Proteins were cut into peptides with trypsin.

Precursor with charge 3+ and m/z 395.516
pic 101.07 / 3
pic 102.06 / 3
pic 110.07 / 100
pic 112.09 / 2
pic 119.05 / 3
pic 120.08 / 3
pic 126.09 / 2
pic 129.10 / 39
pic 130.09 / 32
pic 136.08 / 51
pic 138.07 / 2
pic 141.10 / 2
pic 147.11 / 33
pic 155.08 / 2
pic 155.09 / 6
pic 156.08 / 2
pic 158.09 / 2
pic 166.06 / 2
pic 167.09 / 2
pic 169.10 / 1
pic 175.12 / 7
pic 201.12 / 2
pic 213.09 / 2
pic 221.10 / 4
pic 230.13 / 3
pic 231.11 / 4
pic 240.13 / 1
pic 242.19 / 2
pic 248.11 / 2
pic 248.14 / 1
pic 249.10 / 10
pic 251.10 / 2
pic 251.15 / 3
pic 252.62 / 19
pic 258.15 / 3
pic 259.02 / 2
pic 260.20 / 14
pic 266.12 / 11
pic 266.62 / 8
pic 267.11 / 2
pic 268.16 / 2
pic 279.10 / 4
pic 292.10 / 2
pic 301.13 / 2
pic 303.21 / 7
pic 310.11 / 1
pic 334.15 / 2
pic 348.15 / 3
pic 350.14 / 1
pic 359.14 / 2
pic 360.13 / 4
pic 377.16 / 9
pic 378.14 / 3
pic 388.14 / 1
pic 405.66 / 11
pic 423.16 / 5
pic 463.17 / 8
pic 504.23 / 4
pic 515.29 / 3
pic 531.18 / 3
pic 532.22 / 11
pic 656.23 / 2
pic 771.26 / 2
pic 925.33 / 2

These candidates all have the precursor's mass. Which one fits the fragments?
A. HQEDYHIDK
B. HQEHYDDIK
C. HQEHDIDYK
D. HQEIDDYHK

HQEHYDDIK, candidate B. Matched b and y ions stand at 3 for A, 9 for B, 4 for C and 2 for D.

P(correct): 0.99
Peak labels:
| m/z | ion |
|---|---|
| 101.07 | imm Q |
| 102.06 | imm E |
| 110.07 | imm H |
| 129.10 | y1-H2O+ |
| 130.09 | y1-NH3+ |
| 136.08 | imm Y |
| 147.11 | y1+ |
| 242.19 | y2-H2O+ |
| 248.11 | b2-H2O+ |
| 249.10 | b2-NH3+ |
| 251.10 | internal-YD-CO |
| 260.20 | y2+ |
| 266.12 | b2+ |
| 266.62 | b4++ |
| 267.11 | internal-EH |
| 279.10 | internal-YD |
| 301.13 | internal-HY |
| 348.15 | b5++ |
| 377.16 | b3-H2O+ |
| 378.14 | b3-NH3+ |
| 405.66 | b6++ |
| 463.17 | b7++ |
| 504.23 | a4+ |
| 531.18 | internal-HYDD |
| 532.22 | b4+ |
| 925.33 | b7+ |